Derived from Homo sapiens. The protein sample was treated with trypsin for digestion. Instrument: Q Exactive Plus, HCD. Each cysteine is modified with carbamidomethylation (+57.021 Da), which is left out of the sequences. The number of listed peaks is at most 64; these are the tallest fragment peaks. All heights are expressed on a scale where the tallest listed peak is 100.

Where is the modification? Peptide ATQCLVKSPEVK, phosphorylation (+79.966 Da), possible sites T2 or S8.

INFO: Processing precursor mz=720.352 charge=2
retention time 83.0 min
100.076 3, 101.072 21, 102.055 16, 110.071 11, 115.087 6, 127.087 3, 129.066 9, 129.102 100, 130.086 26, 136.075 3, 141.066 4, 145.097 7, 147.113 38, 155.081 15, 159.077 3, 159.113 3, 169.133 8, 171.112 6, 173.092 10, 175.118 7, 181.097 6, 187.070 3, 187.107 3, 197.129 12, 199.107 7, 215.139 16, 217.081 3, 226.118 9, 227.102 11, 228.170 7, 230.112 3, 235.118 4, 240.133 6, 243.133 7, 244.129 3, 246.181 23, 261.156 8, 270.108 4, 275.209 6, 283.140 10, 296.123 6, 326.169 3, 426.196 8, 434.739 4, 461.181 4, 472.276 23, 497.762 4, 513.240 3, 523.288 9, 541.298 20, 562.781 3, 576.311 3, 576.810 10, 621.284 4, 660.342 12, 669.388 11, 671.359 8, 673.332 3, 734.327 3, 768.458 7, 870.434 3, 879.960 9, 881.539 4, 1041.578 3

Assigned site S8: ATQCLVKS[+79.9663]PEVK. b2 at 173.092, b4 at 461.181 and b6 at 673.332 will fit S8 but will not fit T2.

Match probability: 99%
What each peak is:
m/z 101.072: immonium Q
m/z 102.055: immonium E
m/z 129.102: y1-18
m/z 130.086: y1-17
m/z 145.097: a2
m/z 147.113: y1
m/z 155.081: b2-18
m/z 173.092: b2
m/z 228.170: y2-18
m/z 246.181: y2
m/z 283.140: b3-18
m/z 326.169: int(PEV)
m/z 461.181: b4
m/z 472.276: y4
m/z 541.298: y5-98
m/z 669.388: y6-98
m/z 671.359: prec-98(2+)
m/z 673.332: b6
m/z 768.458: y7-98
m/z 881.539: y8-98
m/z 1041.578: y9-98